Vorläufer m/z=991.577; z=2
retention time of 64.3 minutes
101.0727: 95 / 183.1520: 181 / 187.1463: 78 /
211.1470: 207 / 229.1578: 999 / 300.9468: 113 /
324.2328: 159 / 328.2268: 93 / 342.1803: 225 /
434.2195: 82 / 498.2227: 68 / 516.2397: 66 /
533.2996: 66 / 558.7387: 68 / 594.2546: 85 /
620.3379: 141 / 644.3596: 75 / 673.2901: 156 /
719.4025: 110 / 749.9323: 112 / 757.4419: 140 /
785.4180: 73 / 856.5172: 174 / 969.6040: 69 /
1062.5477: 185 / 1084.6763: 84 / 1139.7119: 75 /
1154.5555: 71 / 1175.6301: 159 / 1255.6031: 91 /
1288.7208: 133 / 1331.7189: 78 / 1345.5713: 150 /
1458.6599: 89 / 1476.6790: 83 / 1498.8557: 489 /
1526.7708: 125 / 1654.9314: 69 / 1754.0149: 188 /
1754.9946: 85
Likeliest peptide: TLDGEVGILPQHAPIIVPL (90%)
Modified residues: none
Formula: C92H152N22O26
Calculated monoisotopic mass: 1981.1248 Da
Intensity explained: 42%
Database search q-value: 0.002
Protein match: ATP synthase epsilon chain (atpC, A0AAW8R7V2)
Species: Carnobacterium divergens
Peptide ends: one end was not made by the enzyme
Residues the ladder does not order: T1-E5, V6-I8, P10-A13, P14-I16, P18-L19
Interpreted peaks:
229.1578	y2 +PL
328.2268	y3 +V
1084.6763	y10
516.2397	b5
785.4180	b8 +VGI
1331.7189	b13
1654.9314	b16 +PII
1754.0149	b17 +V
211.1470	y2-H2O
498.2227	b5-H2O
187.1463	a2
324.2328	ILP internal
434.2195	PQHA internal
644.3596	PQHAPI internal
101.0727	immonium Q

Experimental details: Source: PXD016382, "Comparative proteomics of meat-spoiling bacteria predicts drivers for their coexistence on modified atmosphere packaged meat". Sample conditions: material: bacterial cells; medium: meat simulation medium; time: exponential growth phase. The peptides result from digestion with trypsin. Mass spectrometer: Q Exactive HF-X. Fragmentation method: HCD.